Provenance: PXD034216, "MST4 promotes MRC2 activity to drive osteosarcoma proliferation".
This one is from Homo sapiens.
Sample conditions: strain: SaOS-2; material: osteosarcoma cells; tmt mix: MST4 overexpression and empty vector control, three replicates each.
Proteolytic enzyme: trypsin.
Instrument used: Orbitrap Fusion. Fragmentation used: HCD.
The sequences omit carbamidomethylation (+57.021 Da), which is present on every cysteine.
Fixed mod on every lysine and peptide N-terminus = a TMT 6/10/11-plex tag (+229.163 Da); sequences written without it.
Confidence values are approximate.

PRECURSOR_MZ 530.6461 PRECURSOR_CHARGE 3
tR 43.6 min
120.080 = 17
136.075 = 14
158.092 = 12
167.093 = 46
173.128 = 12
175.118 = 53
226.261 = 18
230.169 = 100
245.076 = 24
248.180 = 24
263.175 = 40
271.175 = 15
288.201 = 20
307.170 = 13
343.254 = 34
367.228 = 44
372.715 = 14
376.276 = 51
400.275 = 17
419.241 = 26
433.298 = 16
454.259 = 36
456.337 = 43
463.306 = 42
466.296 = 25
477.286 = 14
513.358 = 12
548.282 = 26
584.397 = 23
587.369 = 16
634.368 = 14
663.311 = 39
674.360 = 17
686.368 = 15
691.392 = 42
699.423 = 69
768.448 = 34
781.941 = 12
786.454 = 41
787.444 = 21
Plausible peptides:
1) LLQDSLGGNSK | very high
Mods: only the fixed ones
Chemical formula: C63[13C]8H122N16[15N]2O22
Calculated monoisotopic mass: 1588.9190 Da
Protein: Kinesin-like protein KIF3A (KIF3A, Q9Y496)
Observed mass: 1588.916 Da
Residues the ladder does not order: G8-N9
Ions assigned:
230.169 cleaved tag
343.254 b1
376.276 y1
456.337 b2
463.306 y2
584.397 b3
634.368 y4
674.360 y5-NH3
691.392 y5
699.423 b4
768.448 b5-H2O
786.454 b5
787.444 y6-NH3